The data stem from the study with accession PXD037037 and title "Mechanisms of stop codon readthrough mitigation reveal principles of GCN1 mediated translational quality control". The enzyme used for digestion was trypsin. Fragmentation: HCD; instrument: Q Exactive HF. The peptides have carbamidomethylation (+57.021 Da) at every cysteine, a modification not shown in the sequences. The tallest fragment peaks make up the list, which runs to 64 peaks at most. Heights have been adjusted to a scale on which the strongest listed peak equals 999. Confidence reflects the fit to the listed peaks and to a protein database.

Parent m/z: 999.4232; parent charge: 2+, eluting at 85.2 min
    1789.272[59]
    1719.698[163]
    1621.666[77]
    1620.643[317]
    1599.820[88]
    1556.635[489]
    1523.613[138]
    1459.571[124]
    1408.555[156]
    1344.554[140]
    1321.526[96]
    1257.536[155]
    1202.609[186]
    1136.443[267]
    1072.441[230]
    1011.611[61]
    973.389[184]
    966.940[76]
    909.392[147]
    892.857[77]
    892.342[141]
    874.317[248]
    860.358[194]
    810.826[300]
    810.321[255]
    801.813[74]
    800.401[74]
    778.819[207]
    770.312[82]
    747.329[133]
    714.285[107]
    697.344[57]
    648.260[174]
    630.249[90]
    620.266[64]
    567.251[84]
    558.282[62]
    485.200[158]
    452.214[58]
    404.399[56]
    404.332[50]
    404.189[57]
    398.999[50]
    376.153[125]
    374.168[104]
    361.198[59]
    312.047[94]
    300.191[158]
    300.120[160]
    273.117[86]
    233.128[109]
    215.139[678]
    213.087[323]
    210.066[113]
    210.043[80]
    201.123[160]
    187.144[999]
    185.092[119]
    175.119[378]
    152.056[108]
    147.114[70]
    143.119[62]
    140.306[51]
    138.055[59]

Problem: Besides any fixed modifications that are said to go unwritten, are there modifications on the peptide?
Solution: Yes, specifically oxidation on M12.

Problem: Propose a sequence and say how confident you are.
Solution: TIYPDSGQYVCM(ox)YNDR
How sure: confident

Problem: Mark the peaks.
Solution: y1 (175.119) | internal-PD-28 (185.092) | a2 (187.144) | internal-PD (213.087) | b2 (215.139) | y2-17 (273.117) | internal-PDS (300.120) | internal-YPD (376.153) | y3 (404.189) | internal-PDSGQ (485.200) | y4 (567.251) | internal-PDSGQY (648.260) | y5 (714.285) | y13-18(2+) (801.813) | y6-64 (810.321) | y13(2+) (810.826) | y14-64(2+) (860.358) | y6 (874.317) | y14(2+) (892.342) | y7-64 (909.392) | y7 (973.389) | y8 (1136.443) | y10-64 (1257.536) | y10 (1321.526) | y11-64 (1344.554) | y11 (1408.555) | y12 (1523.613) | y13-64 (1556.635) | y13 (1620.643) | y14-64 (1719.698)

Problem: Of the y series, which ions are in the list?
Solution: y1, y3, y4, y5, y6, y7, y8, y10, y11, y12, y13 and y14.

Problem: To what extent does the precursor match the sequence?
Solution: The calculated m/z is 999.4220, so the error is +1.2 ppm.

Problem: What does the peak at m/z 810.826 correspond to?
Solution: m/z 810.826 = y13(2+); the last 13 residues (PDSGQYVCMYNDR), charge 2+.